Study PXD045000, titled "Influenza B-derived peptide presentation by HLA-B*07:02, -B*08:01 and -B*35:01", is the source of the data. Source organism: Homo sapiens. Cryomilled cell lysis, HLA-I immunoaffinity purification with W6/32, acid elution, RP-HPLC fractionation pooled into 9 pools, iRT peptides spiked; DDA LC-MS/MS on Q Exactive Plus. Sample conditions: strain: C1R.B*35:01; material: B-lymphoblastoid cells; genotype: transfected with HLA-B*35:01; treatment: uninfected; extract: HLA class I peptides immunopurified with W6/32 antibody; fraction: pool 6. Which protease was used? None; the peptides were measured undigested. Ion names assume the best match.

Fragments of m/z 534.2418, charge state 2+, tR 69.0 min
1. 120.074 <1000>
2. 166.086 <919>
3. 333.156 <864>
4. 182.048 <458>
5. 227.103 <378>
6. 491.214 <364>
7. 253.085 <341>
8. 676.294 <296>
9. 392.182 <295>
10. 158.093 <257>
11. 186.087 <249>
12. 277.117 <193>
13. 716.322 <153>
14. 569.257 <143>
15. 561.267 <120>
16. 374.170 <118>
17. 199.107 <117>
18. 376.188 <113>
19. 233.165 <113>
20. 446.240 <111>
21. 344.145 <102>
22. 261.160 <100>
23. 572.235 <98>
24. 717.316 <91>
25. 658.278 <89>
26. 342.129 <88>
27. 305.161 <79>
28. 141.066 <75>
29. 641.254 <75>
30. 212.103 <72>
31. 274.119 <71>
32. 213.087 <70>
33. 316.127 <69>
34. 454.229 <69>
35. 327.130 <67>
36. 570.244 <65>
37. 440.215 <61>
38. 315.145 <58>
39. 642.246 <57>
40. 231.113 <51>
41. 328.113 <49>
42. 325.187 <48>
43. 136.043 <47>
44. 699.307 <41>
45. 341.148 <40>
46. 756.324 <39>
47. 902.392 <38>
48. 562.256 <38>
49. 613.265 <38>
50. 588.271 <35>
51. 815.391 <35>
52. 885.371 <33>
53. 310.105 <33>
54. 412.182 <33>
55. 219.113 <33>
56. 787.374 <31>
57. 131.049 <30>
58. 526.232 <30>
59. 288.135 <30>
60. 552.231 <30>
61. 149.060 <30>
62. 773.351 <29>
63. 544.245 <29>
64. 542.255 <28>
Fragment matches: 166.086 = y1 +F, 392.182 = y3 +PE, 186.087 = b2 +NA, 333.156 = b3 +F, 446.240 = b4 +L, 561.267 = b5 +D, 676.294 = b6 +D, 773.351 = b7 +P, 902.392 = b8 +E, 277.117 = y2-H2O, 374.170 = y3-H2O, 717.316 = y6-H2O, 315.145 = b3-H2O, 316.127 = b3-NH3, 544.245 = b5-NH3, 658.278 = b6-H2O, 756.324 = b7-NH3, 885.371 = b8-NH3, 158.093 = a2, 305.161 = a3, 199.107 = PE-CO internal, 213.087 = DP internal, 219.113 = AF internal, 227.103 = PE internal, 233.165 = FL-CO internal, 261.160 = FL internal, 328.113 = DDP internal, 342.129 = DPE internal, 344.145 = LDD internal, 376.188 = FLD internal, 491.214 = FLDD internal
Top candidate: NAFLDDPEF
ID confidence: 0.99
Modified residues: none; Calculated mass: 1066.4607 Da; Share of listed intensity explained: 61%; Backbone bonds with an ion: 7 of 8; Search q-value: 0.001; Residues the ladder does not order: N1-A2